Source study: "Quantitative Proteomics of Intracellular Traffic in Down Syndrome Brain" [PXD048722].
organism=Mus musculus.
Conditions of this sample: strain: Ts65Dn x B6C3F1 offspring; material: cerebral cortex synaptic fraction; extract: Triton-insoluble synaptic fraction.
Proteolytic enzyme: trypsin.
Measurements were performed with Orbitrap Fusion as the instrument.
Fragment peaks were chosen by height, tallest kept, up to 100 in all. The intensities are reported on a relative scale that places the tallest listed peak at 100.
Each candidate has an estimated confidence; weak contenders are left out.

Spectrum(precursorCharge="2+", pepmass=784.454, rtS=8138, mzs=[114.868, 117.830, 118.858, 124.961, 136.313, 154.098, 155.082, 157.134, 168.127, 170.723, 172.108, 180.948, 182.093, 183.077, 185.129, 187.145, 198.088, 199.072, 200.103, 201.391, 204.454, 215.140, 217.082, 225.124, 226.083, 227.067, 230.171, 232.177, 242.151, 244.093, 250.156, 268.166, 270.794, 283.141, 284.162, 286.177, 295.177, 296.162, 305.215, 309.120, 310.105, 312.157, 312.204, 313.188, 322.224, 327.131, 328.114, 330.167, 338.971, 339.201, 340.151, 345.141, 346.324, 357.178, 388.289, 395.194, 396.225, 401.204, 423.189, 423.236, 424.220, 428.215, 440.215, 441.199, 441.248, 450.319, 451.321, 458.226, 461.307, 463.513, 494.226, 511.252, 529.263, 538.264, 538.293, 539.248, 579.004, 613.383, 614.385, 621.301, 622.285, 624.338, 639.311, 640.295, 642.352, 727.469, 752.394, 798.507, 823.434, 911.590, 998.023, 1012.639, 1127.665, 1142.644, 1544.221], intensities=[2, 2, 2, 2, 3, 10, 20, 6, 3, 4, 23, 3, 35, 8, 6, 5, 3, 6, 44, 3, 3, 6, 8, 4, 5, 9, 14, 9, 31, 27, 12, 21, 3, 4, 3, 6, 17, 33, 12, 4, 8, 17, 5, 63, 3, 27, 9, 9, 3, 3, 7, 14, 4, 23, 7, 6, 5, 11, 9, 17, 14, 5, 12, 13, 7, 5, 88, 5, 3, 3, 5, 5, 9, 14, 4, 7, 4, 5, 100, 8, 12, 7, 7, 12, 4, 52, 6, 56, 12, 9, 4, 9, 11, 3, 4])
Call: QALQDTLALYK(+304.21), firm
Calculated monoisotopic mass: 1566.8942 Da | Bonds covered: 9 of 10 | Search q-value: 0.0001 | From protein: Spectrin beta chain, non-erythrocytic 1 (Sptbn1, Q62261) | Residues: 843-853 | Measured neutral mass: 1566.893 Da | Order not fixed by the main ion series: Q1-A2
Fragment matches: 451.321 is y1; 614.385 is y2; 727.469 is y3; 798.507 is y4; 911.590 is y5; 1012.639 is y6; 1127.665 is y7; 200.103 is b2; 313.188 is b3; 441.248 is b4; 182.093 is b2-H2O; 183.077 is b2-NH3; 295.177 is b3-H2O; 296.162 is b3-NH3; 423.236 is b4-H2O; 424.220 is b4-NH3; 538.264 is b5-H2O; 539.248 is b5-NH3; 639.311 is b6-H2O; 640.295 is b6-NH3; 752.394 is b7-H2O; 823.434 is b8-H2O; 172.108 is a2; 157.134 is int AL-CO; 185.129 is int AL; 187.145 is int TL-CO; 199.072 is int DT-H2O; 215.140 is int TL; 217.082 is int DT; 242.151 is int LQ; 244.093 is int QD; 268.166 is int TLA-H2O; 286.177 is int TLA; 312.157 is int DTL-H2O; 327.131 is int QDT-H2O; 330.167 is int DTL; 345.141 is int QDT; 357.178 is int LQD; 401.204 is int DTLA; 428.215 is int ALQD; 458.226 is int LQDT; 305.215 is whole tag